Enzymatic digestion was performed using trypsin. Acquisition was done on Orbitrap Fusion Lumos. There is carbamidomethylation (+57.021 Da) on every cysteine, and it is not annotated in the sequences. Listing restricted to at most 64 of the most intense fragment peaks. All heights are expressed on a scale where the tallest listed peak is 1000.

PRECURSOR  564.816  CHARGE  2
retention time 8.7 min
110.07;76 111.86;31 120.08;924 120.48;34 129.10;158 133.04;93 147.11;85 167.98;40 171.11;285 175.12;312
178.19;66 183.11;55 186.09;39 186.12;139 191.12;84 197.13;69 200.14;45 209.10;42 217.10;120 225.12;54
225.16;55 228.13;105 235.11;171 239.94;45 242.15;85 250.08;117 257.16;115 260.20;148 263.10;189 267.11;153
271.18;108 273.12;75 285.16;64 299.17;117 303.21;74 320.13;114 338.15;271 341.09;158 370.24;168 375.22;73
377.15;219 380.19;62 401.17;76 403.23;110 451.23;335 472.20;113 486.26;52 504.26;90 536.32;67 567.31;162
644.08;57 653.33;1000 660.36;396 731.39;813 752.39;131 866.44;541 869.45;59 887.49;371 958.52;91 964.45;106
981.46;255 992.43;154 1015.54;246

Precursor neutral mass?
Computed: 1127.617 Da. Method: (m/z − 1.00728) × 2.

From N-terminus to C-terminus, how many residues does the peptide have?
12 residues in total.

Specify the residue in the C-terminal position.
K, lysine.

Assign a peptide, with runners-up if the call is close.
#1 LGAGVAGVEDIK	confident

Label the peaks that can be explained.
129.10 → y1-18
147.11 → y1
171.11 → b2
186.09 → int. GAG
228.13 → int. AGV
242.15 → b3
260.20 → y2
271.18 → a4
285.16 → int. GAGV
299.17 → b4
375.22 → y3
401.17 → int. GVED
486.26 → y4-18
504.26 → y4
660.36 → y6
731.39 → y7
887.49 → y9
958.52 → y10
1015.54 → y11

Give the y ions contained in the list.
y1, y2, y3, y4, y6, y7, y9, y10 and y11.

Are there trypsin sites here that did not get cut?
No.

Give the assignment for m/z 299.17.
m/z 299.17 is assigned as b4, that is, the first 4 residues (LGAG), charge 1+.

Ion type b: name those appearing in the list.
b2, b3 and b4.